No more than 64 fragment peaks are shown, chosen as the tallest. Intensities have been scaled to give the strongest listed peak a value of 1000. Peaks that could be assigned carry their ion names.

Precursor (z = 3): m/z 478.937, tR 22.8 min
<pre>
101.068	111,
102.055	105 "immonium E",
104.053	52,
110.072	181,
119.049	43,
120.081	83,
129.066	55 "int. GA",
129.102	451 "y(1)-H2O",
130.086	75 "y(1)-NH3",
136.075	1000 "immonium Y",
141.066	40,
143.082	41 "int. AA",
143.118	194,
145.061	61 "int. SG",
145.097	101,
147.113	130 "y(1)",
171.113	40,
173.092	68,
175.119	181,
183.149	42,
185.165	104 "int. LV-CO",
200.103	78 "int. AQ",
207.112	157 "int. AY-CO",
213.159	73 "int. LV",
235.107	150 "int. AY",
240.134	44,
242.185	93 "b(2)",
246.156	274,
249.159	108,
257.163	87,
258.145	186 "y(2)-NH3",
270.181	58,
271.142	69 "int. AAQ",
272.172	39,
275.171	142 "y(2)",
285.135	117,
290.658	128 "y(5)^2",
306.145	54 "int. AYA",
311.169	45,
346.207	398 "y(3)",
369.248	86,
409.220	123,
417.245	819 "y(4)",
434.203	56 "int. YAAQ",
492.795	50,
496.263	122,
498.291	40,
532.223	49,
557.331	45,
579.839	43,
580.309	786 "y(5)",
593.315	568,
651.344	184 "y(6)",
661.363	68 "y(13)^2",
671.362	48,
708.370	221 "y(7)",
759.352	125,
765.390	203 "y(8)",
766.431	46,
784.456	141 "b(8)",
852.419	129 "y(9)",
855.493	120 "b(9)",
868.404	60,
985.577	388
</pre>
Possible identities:
1. IKLVESGGAYAAQK (99%)
Formula: C64H107N17O20 | Theoretical neutral mass: 1433.7878 Da | Cleavages seen: 11 of 13 | From protein: Uncharacterized protein (SMACR_02309, A0A8S8ZVT0) | Residues: 678-691 | Observed mass: 1433.789 Da

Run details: The material is from Sordaria macrospora. Conditions of this sample: strain: R19027 (wild type); genotype: wild type; genome: PRJNA391581; material: mycelium; time: 7 days; medium: BMM liquid medium; method: trypsin digestion, pH 8. The peptides come from proteins digested with trypsin.